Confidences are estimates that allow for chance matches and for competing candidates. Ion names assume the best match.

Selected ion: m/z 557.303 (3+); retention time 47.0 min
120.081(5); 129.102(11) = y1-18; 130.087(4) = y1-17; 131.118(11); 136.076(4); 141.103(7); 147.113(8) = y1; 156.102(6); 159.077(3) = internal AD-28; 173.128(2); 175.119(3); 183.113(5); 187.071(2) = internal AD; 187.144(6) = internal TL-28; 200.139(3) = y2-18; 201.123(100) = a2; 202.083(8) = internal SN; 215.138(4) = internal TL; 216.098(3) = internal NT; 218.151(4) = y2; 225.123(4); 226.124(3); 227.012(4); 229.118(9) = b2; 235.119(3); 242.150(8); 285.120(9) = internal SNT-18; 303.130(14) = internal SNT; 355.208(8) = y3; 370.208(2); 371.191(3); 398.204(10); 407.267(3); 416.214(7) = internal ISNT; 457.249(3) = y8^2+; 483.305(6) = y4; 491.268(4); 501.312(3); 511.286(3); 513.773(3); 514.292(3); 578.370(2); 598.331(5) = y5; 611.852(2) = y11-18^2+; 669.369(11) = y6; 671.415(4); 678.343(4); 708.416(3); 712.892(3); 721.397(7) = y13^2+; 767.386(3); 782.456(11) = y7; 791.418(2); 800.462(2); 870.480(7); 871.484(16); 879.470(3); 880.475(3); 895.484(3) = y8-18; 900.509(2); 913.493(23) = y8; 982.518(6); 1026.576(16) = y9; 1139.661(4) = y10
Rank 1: DISNTLIMLADKHAK - near certain
Modified residues: none; Formula: C72H124N20O23S; Theoretical neutral mass: 1668.8869 Da; Cleavages seen: 11 of 14; Protein's organism: Homo sapiens; Measured neutral mass: 1668.887 Da

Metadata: The sample derives from Homo sapiens. Protein cleavage by trypsin. MS2 spectra: HCD, acquired on Orbitrap Exploris 480.